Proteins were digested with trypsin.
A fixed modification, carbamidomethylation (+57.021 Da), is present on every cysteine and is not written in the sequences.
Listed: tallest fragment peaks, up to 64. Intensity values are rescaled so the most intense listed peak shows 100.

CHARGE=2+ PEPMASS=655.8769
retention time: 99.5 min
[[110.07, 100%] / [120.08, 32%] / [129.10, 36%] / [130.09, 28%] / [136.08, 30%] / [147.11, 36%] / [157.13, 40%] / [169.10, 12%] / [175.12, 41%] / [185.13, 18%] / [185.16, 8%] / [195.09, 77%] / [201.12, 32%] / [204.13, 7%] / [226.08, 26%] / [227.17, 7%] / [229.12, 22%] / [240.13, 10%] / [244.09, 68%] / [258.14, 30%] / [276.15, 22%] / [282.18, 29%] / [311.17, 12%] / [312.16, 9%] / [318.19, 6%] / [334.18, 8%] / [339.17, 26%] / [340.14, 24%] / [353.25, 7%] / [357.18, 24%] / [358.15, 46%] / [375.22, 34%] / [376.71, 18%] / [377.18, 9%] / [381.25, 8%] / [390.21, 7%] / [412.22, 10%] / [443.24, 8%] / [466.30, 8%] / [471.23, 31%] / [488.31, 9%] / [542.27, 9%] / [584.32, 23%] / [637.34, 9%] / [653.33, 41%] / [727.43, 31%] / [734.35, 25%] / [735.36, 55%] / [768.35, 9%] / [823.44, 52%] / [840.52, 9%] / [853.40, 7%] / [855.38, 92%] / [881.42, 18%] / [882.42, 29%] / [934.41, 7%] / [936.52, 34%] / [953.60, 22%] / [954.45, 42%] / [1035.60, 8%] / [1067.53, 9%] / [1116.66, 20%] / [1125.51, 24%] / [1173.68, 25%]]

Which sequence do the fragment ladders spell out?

In neutral form, the 2+ precursor at m/z 655.8769 has a mass of 1309.739 Da.

y series, C-terminal end first, starting from the mass of water plus a proton (19.018):
y1 147.11: +128.09 = K
y2 276.15: +129.04 = E
y3 375.22: +99.07 = V
y4 488.31: +113.09 = L/I
y ion 727.43: +239.12 = a gap, left open
y ion 840.52: +113.09 = L/I
y ion 953.60: +113.08 = L/I
y ion 1116.66: +163.06 = Y
y ion 1173.68: +57.02 = G
Step from the last y ion to MH+: 137.07 = H

In the b series, reading runs from the N-terminus and begins at a proton (1.007):
b2 195.09: +194.08 = perhaps G + H (order unknown)
b3 358.15: +163.06 = Y
b4 471.23: +113.08 = L/I
b5 584.32: +113.09 = L/I
b ion 823.44: +239.12 = a gap, left open
b ion 936.52: +113.08 = L/I
b ion 1035.60: +99.08 = V
Subtracting water and the last b ion from MH+: 257.14 = perhaps A + W, or E + K, or R + T (order unknown)

Reading, N- to C-terminus: HGYLL[239.12]LVEK (unresolved stretches are given as masses). Any L could be I.

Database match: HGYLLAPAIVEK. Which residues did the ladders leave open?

The gap of 239.12 is APA, calculated 239.127.
Calculated mass 1309.739 Da; observed 1309.739 Da.

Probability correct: 0.99
Matched peaks: 147.11 = y1, 276.15 = y2, 375.22 = y3, 488.31 = y4, 727.43 = y7, 840.52 = y8, 953.60 = y9, 1116.66 = y10, 1173.68 = y11, 195.09 = b2, 358.15 = b3, 471.23 = b4, 584.32 = b5, 376.71 = b7²⁺, 823.44 = b8, 412.22 = b8²⁺, 936.52 = b9, 1035.60 = b10, 129.10 = y1-H2O, 130.09 = y1-NH3, 258.14 = y2-H2O, 340.14 = b3-H2O, 637.34 = b6-H2O, 443.24 = a4, 157.13 = int LA-CO, 169.10 = int AP, 185.13 = int LA, 201.12 = int VE-CO, 227.17 = int LL, 229.12 = int VE, 240.13 = int APA, 282.18 = int LAP, 334.18 = int GYL, 381.25 = int PAIV, 110.07 = Imm-H, 136.08 = Imm-Y